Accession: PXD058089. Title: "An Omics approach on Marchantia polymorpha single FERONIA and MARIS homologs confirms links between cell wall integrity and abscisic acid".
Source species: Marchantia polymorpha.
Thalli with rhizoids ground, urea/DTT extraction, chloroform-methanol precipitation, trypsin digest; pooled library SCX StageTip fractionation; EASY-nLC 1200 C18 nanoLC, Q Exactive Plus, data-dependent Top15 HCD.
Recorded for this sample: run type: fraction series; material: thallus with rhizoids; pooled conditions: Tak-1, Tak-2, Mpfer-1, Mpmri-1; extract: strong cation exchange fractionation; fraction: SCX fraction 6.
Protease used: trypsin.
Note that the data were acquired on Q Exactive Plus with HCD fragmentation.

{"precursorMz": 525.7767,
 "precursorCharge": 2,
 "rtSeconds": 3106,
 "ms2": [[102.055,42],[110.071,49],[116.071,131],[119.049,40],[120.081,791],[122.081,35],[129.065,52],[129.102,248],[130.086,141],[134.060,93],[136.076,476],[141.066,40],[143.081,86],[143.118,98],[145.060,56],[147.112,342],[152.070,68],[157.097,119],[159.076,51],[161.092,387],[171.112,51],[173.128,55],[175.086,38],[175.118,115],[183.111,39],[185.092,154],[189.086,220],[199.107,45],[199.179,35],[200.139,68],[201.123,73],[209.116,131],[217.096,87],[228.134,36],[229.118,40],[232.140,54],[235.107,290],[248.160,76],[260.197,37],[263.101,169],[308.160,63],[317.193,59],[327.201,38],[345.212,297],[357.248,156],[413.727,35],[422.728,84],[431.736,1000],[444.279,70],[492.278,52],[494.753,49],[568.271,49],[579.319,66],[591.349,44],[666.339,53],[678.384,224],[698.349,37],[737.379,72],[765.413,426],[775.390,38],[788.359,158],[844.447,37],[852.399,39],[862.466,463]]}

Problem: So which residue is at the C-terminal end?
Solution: Lysine [K].

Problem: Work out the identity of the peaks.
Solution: 120.081 (imm F); 129.102 (y1-H2O+); 130.086 (y1-NH3+); 147.112 (y1+); 157.097 (internal SP-CO); 161.092 (a2+); 185.092 (internal SP); 189.086 (b2+); 217.096 (internal SF-H2O); 235.107 (internal SF); 260.197 (y2+); 357.248 (y3+); 422.728 (y8-H2O++); 431.736 (y8++); 444.279 (y4+); 591.349 (y5+); 678.384 (y6+); 765.413 (y7+); 844.447 (y8-H2O+); 862.466 (y8+)

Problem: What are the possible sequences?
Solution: TSPSSFSPLK
Confidence in the match: 99%

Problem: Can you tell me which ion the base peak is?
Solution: m/z 431.736 is y8++: the last 8 residues (PSSFSPLK), charge 2+.

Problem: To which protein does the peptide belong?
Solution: Methyltransferase FkbM domain-containing protein (AXG93_138s1030, A0A176VND2), residues 117 to 126; number of other genes with the same peptide: 1.

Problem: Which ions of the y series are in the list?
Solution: y1, y2, y3, y4, y5, y6, y7 and y8.